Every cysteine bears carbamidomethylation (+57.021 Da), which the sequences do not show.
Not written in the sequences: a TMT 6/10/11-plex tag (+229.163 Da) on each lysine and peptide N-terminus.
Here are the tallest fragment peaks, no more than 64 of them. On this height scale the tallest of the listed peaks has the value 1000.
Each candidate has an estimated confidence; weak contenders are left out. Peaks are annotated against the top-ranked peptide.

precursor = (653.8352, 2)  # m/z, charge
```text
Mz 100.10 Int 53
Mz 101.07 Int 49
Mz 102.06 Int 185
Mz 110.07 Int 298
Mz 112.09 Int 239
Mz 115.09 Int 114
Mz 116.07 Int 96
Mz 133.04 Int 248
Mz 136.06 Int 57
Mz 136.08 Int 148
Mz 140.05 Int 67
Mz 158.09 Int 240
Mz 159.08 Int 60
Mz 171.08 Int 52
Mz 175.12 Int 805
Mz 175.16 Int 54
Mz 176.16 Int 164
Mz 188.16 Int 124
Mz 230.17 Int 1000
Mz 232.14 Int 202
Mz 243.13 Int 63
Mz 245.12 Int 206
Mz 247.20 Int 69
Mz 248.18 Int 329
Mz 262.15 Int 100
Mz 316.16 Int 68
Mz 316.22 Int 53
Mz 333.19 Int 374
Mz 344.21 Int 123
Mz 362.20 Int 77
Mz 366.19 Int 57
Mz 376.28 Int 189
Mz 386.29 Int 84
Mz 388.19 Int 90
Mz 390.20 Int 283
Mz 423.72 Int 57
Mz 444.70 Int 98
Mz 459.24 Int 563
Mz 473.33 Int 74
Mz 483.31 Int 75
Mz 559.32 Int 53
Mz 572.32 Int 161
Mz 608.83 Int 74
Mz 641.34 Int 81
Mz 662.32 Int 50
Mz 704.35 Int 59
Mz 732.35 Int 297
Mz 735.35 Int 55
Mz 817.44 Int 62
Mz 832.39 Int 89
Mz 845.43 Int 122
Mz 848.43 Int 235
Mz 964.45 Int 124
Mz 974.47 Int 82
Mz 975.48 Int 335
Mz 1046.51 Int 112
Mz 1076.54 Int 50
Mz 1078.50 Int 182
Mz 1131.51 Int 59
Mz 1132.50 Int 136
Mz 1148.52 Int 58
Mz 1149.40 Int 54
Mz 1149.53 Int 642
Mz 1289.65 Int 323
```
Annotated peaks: y1 175.12, y2 262.15, y3 333.19, y6 735.35, y7 848.43, b1 344.21, b2 459.24, b3 572.32, b4 732.35, b5 845.43, b6 974.47, y1-17 158.09, y2-17 245.12, y3-17 316.16, a1 316.22, a5 817.44, imm E 102.06, imm R-17 112.09, imm C(cam) 133.04, cleaved tag 230.17
Best match: NDLCLEASR
Assignment confidence: very strong, 99%
Error: +0.7 ppm | Bonds covered: 8 of 8 | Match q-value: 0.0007 | Organism: Nematostella vectensis | Observed mass: 1305.656 Da

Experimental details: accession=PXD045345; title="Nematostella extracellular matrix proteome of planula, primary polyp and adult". Taxon: Nematostella vectensis. Conditions of this sample: material: decellularized mesoglea (extracellular matrix). Proteins were proteolysed with trypsin. The spectra were recorded on Q Exactive.